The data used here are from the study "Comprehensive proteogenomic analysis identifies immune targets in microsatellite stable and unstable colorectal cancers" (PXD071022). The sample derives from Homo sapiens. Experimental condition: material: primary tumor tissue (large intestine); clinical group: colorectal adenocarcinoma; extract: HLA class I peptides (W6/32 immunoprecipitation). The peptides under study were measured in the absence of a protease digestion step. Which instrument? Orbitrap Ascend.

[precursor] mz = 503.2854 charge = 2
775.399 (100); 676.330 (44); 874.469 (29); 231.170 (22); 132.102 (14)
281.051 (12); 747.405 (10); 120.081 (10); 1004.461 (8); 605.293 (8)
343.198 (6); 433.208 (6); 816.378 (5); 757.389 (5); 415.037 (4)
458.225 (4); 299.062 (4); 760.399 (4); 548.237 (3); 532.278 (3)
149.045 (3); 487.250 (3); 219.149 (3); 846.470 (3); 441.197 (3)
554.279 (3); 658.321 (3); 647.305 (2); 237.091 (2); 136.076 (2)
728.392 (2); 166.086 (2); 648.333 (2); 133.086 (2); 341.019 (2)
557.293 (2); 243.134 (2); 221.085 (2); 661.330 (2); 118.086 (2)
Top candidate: KDVDFAVVL
Conf.: firm, 99%
Also possible: nothing close
Chemical formula: C47H76N10O14
Theoretical neutral mass: 1004.5542 Da
Precursor error: +2.0 ppm
Backbone bonds with an ion: 6 of 8
Taxon: Homo sapiens
Precursor neutral mass: 1004.556 Da
Ions assigned:
120.08,imm F
132.10,y1
231.17,y2
343.20,b3
433.21,int VDFA
441.20,b4-NH3
458.23,b4
605.29,b5
648.33,a6
658.32,b6-H2O
676.33,b6
747.41,a7
757.39,b7-H2O
775.40,b7
846.47,a8
874.47,b8